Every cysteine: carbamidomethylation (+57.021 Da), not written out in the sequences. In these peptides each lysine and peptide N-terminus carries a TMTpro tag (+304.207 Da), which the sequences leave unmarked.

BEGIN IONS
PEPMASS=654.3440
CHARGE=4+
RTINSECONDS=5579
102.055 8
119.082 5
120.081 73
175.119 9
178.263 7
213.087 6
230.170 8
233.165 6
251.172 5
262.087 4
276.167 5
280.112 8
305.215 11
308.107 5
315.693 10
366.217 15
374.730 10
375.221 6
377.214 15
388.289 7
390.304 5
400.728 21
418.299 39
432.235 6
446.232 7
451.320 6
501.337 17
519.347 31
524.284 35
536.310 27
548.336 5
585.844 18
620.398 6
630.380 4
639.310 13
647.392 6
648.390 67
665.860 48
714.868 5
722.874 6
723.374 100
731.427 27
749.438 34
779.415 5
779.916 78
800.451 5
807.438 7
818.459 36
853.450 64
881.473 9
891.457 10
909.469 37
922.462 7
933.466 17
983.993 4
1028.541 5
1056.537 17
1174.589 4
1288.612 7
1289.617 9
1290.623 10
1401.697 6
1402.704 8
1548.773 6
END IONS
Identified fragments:
723.374 y9++
779.916 y10++
120.081 F immonium
648.390 b3
853.450 y11++
665.860 y8++
418.299 b1
909.469 b5
524.284 y4
749.438 b4
519.347 b2
731.427 b4-H2O
536.310 y6++
585.844 y7++
933.466 y12++
1056.537 b6
501.337 b2-H2O
377.214 y3
639.310 y5
305.215 tag ion
891.457 b5-H2O
881.473 a5
175.119 y1
280.112 CF-CO internal
102.055 E immonium
807.438 DCVK internal
620.398 a3
548.336 KD internal
1028.541 a6
390.304 a1
276.167 y2
308.107 CF internal
630.380 b3-H2O
983.993 y13++
262.087 TC internal
ID: LTETCFLDCVKDFTTR
P(correct): 99%
Modified residues: only the fixed ones | Elemental formula: C102[13C]14H186N24[15N]4O35S2 | Calculated monoisotopic mass: 2613.3428 Da | Precursor error: +1.6 ppm | Share of listed intensity explained: 78% | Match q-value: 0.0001 | From protein: Mitochondrial import inner membrane translocase subunit Tim9 (Timm9, Q9WV98) | Position in protein: 24-39 | Taxon: Mus musculus | Residues whose order the peaks leave open: none

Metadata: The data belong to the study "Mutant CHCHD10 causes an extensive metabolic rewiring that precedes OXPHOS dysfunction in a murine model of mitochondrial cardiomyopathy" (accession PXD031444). The sample is from Mus musculus. Sample conditions: material: heart. Peptides were produced with trypsin as the protease. Run on Orbitrap Fusion Lumos, fragmented with HCD.